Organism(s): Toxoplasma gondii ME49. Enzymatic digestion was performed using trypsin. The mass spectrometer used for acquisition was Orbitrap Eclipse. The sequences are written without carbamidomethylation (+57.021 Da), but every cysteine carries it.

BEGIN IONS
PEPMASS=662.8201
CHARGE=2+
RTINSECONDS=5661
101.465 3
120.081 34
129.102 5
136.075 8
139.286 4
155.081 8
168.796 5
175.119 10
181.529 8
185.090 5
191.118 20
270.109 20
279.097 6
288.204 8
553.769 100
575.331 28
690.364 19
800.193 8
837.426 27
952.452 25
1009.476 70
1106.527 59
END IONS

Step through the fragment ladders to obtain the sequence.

The neutral mass calculated from the precursor m/z 662.8201 and charge 2+ is 1323.626 Da.

Stepping through the y ions from the C-terminus, beginning from water plus a proton (19.018):
y1 175.119: +156.101 = R
y2 288.204: +113.085 = L/I
y4 575.331: +287.127 = a gap that fits M + R, or T + W (order open)
y5 690.364: +115.033 = D
y6 837.426: +147.062 = F
y7 952.452: +115.026 = D
y8 1009.476: +57.024 = G
y9 1106.527: +97.051 = P
Final y -> MH+: 218.11 = a gap that fits A + F (order open)

Result: {218.11}PGDFD{287.127}LR, incomplete where a mass is shown. I and L are not distinguished.

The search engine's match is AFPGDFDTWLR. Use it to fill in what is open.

Gap 218.11 -> AF (218.106)
Gap 287.127 -> TW (287.127)
Its calculated mass is 1323.625 Da, and the precursor gives 1323.626.

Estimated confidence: confident, 99%
Annotation:
553.769 → y9^2
1009.476 → y8
1106.527 → y9
120.081 → Imm-F
575.331 → y4
837.426 → y6
952.452 → y7
270.109 → int(PGD)
191.118 → a2
690.364 → y5
175.119 → y1
155.081 → int(PG)
288.204 → y2